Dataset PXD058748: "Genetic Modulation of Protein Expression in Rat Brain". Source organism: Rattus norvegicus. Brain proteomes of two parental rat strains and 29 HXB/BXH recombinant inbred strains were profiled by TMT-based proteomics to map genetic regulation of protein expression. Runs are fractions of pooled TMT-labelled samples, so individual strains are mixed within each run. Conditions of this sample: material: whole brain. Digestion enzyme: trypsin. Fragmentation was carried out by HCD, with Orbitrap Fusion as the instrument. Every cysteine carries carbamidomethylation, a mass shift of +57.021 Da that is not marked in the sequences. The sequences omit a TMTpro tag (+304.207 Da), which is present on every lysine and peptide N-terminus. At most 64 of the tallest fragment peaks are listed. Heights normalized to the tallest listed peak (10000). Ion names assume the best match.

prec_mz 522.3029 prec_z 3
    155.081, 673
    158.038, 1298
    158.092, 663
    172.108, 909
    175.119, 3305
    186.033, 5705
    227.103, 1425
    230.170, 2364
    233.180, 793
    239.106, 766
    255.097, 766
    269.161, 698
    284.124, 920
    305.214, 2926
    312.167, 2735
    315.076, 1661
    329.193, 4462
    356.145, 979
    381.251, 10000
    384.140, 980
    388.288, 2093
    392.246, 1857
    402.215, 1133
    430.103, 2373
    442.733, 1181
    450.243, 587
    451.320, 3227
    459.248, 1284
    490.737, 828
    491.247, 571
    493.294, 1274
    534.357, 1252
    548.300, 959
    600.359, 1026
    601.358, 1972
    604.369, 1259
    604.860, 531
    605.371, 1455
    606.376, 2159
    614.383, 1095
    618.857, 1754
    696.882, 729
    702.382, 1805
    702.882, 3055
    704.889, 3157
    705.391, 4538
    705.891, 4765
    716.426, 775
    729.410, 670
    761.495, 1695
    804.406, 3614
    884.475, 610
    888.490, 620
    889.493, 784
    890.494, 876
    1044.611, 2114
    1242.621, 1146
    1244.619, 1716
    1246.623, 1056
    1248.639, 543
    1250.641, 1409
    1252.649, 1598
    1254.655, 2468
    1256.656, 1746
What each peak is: 175.12 -> y1; 329.19 -> y3; 761.50 -> y4; 381.25 -> y4^2; 1044.61 -> y7; 392.25 -> b1; 804.41 -> b5; 618.86 -> b6^2; 158.09 -> y1-NH3; 312.17 -> y3-NH3; 493.29 -> a2; 284.12 -> internal-PAD; 716.43 -> internal-PADK; 305.21 -> intact tag
Peptide: SEPADKPGR 0.99
Elemental formula: C55[13C]14H115N15[15N]4O21 | Monoisotopic mass: 1563.8866 Da | Mass error: +0.2 ppm | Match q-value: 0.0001 | Source protein: Microtubule-associated protein 1S (Map1s, P0C5W1) | Location: 814-822 | Species: Rattus norvegicus | Precursor neutral mass: 1563.887 Da | Order not fixed by the main ion series: P3-D5, P7-G8